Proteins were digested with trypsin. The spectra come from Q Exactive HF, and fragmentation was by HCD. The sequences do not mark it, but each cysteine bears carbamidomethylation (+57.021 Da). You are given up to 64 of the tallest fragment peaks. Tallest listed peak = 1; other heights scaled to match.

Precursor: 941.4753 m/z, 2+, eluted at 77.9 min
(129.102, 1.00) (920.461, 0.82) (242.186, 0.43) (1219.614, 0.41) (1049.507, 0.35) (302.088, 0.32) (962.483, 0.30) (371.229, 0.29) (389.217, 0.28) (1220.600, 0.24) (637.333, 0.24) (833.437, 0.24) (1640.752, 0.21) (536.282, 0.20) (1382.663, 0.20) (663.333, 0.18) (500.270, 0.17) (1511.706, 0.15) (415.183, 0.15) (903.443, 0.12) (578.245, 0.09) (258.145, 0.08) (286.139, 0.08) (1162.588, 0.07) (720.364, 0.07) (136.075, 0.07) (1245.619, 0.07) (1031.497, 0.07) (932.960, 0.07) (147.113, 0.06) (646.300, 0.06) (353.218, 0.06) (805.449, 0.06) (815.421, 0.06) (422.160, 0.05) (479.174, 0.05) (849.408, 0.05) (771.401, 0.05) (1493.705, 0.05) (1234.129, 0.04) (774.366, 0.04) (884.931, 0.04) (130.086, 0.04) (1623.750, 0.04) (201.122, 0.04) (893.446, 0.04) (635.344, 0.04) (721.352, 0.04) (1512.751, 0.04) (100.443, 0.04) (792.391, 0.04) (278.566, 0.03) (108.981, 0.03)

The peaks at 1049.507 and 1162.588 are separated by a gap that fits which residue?
The step is 113.081; leucine or isoleucine (L/I) has residue mass 113.084 and matches it.

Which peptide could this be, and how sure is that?
LKEEYGIEPWTFNQK (confident)

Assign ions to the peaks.
y(1)-H2O at 129.10; y(1)-NH3 at 130.09; imm. Y at 136.08; y(1) at 147.11; b(2) at 242.19; y(2)-NH3 at 258.15; b(3)-H2O at 353.22; b(3) at 371.23; y(3) at 389.22; internal EEYG at 479.17; b(4) at 500.27; y(4) at 536.28; a(5) at 635.34; y(5) at 637.33; b(5)-NH3 at 646.30; b(5) at 663.33; b(6) at 720.36; a(7) at 805.45; b(7)-H2O at 815.42; b(7) at 833.44; y(14)++ at 884.93; y(7)-NH3 at 903.44; y(7) at 920.46; precursor-NH3++ at 932.96; b(8) at 962.48; y(8)-H2O at 1031.50; y(8) at 1049.51; y(9) at 1162.59; y(10) at 1219.61; b(10) at 1245.62; y(11) at 1382.66; y(12) at 1511.71; y(13)-NH3 at 1623.75; y(13) at 1640.75

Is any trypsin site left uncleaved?
The count is 1, after K2.